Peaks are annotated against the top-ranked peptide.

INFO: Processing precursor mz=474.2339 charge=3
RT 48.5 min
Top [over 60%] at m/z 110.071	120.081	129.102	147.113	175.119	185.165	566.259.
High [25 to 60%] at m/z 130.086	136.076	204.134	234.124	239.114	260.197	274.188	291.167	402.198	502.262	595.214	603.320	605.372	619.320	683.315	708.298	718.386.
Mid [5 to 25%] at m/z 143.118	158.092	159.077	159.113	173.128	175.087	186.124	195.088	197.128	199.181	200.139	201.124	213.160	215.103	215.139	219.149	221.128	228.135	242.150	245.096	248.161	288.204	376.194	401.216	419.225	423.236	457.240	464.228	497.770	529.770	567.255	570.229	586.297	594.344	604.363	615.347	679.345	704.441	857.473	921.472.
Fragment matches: 147.11 (y1 +K) | 204.13 (y2 +G) | 291.17 (y3 +S) | 419.23 (y4 +Q) | 566.26 (y5 +M[Oxidation]) | 679.35 (y6 +I) | 921.47 (y8 +EL) | 529.77 (y9^2 +H) | 129.10 (y1-H2O) | 130.09 (y1-NH3) | 186.12 (y2-H2O) | 401.22 (y4-H2O) | 402.20 (y4-NH3) | 502.26 (y5-CH4SO) | 615.35 (y6-CH4SO) | 857.47 (y8-CH4SO) | 497.77 (y9-CH4SO^2) | 245.10 (b2-NH3) | 234.12 (a2) | 110.07 (imm. H) | 120.08 (imm. F)
Proposed sequence: NFTHELIM[Oxidation]QSGK
Certainty: secure, 99%
Modifications: oxidation on M8
Chemical formula: C61H97N17O20S
Cleavages seen: 8 of 11
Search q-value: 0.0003
Protein: Flavin reductase (GQ588_09340, A0A857DJ42)
Residues: 118-129
Neutral mass: 1419.680 Da

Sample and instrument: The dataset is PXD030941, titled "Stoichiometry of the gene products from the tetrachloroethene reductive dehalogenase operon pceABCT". The sample originates from Dehalobacter restrictus. Proteins were proteolysed with trypsin. The mass spectrometer used was Orbitrap Exploris 480, with HCD as the fragmentation method.